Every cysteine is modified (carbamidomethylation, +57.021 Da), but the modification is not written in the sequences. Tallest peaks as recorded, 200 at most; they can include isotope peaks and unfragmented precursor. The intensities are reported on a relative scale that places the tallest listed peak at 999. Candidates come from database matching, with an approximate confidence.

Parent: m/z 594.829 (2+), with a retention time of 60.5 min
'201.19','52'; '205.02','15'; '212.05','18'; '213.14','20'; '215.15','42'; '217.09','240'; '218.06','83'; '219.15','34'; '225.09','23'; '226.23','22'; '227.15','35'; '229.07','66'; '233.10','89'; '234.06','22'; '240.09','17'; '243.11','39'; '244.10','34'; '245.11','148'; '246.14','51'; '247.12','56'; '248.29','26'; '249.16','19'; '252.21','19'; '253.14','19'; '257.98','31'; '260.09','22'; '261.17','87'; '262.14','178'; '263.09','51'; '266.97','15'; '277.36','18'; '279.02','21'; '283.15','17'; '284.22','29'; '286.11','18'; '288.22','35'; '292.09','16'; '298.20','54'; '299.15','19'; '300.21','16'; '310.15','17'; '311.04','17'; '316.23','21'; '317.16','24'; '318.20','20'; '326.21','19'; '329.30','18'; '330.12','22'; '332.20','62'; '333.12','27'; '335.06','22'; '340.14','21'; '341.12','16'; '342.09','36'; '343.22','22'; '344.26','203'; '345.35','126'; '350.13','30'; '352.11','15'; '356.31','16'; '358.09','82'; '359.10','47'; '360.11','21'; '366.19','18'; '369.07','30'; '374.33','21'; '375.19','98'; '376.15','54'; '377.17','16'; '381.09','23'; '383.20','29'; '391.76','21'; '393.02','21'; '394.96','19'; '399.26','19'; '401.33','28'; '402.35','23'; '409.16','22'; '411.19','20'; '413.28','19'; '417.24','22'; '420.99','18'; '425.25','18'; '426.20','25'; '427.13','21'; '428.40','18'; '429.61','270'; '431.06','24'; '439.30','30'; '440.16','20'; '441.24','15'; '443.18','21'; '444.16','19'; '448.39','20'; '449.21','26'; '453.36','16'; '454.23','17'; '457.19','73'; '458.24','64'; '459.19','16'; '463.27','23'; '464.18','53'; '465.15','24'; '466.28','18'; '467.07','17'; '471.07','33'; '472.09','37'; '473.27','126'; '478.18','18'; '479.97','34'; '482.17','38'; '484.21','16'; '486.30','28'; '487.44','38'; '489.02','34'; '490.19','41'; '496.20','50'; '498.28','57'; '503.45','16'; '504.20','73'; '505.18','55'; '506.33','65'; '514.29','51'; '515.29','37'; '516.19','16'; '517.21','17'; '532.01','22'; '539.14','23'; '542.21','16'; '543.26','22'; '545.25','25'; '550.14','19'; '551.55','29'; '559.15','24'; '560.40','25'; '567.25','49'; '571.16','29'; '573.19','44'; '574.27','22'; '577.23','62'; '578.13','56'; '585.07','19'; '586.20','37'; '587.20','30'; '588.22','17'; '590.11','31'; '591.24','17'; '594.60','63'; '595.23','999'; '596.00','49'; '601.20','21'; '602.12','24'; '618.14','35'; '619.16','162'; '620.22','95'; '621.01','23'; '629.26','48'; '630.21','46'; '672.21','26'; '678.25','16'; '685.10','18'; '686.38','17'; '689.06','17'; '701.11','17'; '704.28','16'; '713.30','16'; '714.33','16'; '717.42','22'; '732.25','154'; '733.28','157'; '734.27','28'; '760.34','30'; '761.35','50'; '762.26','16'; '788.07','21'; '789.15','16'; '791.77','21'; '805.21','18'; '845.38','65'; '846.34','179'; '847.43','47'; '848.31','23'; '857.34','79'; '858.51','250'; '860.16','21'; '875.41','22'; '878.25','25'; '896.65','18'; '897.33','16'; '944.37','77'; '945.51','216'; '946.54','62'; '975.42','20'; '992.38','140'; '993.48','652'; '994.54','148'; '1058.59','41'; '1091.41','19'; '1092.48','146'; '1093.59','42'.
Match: MLSPMDLILR
Confidence in the match: 90%
Formula: C52H93N13O14S2
Backbone bonds with an ion: 4 of 9
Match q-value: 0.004
Protein: Probable iron-sulfur-binding oxidoreductase FadF (fadF, P45866)
Protein's organism: Bacillus subtilis
Observed mass: 1187.643 Da
Residues the ladder does not order: M1-L2, P4-D6, L9-R10
Fragment matches: 429.61: y7++ | 217.09: a2 | 245.11: b2 | 857.34: y7 | 944.37: y8 | 332.20: b3 | 514.29: y4 | 227.15: b2-H2O | 288.22: y2

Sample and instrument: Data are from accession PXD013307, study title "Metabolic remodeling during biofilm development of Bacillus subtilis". organism=Bacillus subtilis subsp. subtilis NCIB 3610 = ATCC 6051 = DSM 10. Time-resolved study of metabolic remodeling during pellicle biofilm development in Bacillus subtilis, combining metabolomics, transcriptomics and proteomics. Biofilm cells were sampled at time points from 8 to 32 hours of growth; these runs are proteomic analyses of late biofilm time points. Sample conditions: strain: NCIB 3610; material: pellicle biofilm cells; time: 32 h. Proteins were cut into peptides with trypsin. Fragmentation: HCD. The fragment scans are low resolution (about ±0.5 m/z).